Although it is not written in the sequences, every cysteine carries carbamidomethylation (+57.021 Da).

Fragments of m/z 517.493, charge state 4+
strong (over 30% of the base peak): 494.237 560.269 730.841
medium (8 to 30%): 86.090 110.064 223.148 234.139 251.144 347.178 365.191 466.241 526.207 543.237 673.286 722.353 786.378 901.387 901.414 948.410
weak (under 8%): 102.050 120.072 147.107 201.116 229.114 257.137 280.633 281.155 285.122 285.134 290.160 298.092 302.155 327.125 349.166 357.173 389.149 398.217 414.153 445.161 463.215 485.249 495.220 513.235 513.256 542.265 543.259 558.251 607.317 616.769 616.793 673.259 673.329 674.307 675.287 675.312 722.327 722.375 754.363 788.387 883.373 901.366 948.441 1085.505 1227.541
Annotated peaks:
y3 349.166
y4 463.215
y5 560.269
y5++ 280.633
y6 675.287
y7 788.387
y8 948.410
y9++ 543.237
y10++ 616.769
y12++ 730.841
b3 365.191
b4 494.237
b5 607.317
b6 722.353
b12++ 754.363
y5-H2O 542.265
y12-NH3++ 722.327
b3-H2O 347.178
a4 466.241
precursor-NH3++++ 513.235
int. FH 285.134
int. CID 389.149
int. LFH 398.217
int. HCID 526.207
int. LFHC 558.251
Rank 1: HLNEIDLFHCIDPNDSK [0.99]
Chemical formula: C89H135N25O30S
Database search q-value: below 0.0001
From protein: Prostaglandin E synthase 3 (PTGES3, Q15185)
Position in protein: 49-65
Organism: Homo sapiens
Neutral mass: 2065.943 Da

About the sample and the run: The sample is from Homo sapiens. Recorded for this sample: strain: TIG-120; material: dermal fibroblast cells. Enzyme: trypsin. Instrument = TripleTOF 5600.